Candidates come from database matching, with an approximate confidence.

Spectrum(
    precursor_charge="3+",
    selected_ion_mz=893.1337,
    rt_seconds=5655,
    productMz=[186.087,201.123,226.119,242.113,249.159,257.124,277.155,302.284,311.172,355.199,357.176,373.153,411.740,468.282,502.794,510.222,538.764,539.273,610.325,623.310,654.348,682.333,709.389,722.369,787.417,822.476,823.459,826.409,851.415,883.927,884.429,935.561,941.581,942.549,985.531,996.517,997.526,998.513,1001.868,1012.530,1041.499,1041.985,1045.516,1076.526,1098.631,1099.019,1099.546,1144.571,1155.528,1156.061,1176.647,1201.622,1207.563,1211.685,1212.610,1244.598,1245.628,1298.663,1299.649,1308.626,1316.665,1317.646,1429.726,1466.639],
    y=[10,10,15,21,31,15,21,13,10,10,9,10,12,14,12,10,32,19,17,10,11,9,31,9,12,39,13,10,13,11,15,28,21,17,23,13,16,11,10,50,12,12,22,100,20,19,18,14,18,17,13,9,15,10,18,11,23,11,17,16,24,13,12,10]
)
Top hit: YLPPSTQVVLISATMPQEVLDM(+15.99)TK
Chance of being right: 0.90
Alternatives: -
Modified residues: oxidation on M22
Calculated mass: 2676.3754 Da
Precursor error: +1.4 ppm
Bond coverage: 11 of 23
Protein match: RNA helicase (Esi_0162_0016, D7FLX8)
Neutral mass: 2676.379 Da
Fragment matches: 510.222: y4 | 623.310: y5 | 722.369: y6 | 851.415: y7 | 1076.526: y9 | 538.764: y9++ | 1207.563: y10 | 1308.626: y11 | 277.155: b2 | 985.531: b9 | 1098.631: b10 | 1211.685: b11 | 787.417: y7-CH4SO | 1012.530: y9-CH4SO | 249.159: a2 | 357.176: int(QEV)

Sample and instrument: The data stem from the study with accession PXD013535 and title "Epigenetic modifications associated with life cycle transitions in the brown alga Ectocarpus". Organism: Ectocarpus siliculosus. Sample conditions: strain: Ec32; material: histones from isolated nuclei; extract: acid-extracted histones, SDS-PAGE gel band, protease digest. The proteins were cleaved with trypsin. The mass spectrometer used was Q Exactive HF-X, with HCD as the fragmentation method.